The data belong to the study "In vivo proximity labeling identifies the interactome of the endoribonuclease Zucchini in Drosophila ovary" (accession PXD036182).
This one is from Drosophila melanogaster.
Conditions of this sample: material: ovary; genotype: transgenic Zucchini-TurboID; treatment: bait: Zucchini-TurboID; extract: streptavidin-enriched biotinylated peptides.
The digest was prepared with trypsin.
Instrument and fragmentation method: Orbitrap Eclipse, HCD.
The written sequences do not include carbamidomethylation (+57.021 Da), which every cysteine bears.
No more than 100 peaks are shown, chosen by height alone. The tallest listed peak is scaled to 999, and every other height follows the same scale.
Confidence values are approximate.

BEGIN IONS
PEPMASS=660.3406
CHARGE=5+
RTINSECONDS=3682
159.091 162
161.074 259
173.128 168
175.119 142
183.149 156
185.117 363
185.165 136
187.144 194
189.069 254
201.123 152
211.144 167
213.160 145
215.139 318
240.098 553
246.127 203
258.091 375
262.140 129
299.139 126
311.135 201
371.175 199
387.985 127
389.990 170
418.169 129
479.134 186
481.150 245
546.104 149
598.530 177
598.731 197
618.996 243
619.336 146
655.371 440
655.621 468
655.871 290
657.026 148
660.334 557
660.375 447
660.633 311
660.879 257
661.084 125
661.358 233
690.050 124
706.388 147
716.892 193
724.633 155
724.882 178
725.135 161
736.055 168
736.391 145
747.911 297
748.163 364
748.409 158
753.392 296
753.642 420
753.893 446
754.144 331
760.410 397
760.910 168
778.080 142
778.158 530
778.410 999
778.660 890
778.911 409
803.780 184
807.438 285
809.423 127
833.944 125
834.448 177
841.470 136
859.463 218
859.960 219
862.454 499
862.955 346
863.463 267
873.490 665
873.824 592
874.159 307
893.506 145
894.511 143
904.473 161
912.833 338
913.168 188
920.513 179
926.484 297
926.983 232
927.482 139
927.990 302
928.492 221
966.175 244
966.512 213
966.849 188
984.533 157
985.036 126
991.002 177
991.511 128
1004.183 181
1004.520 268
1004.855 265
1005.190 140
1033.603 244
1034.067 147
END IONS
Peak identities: y1 (175.119); y12^2 (716.892); y13^2 (760.410); y14^2 (833.944); y15^2 (862.454); y16^2 (926.484); y17^2 (991.002); y19^3 (736.055); b2 (189.069); a2 (161.074); W immonium (159.091); y19^3 M+1 (736.391); y13^2 M+1 (760.910); y14^2 M+1 (834.448); y15^2 M+1 (862.955); y15^2 M+2 (863.463); y16^2 M+1 (926.983); y16^2 M+2 (927.482); y16^2 M+3 (927.990); y17^2 M+1 (991.511)
Call: GMVDCFIRIPKEQGFSSFWRGNLANVIR, probability 0.99
Mods: only the fixed ones
Elemental formula: C148H229N43O39S2
Monoisotopic mass: 3296.6699 Da
Intensity explained: 18%
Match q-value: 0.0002
Protein: ADP,ATP carrier protein (sesB, Q26365)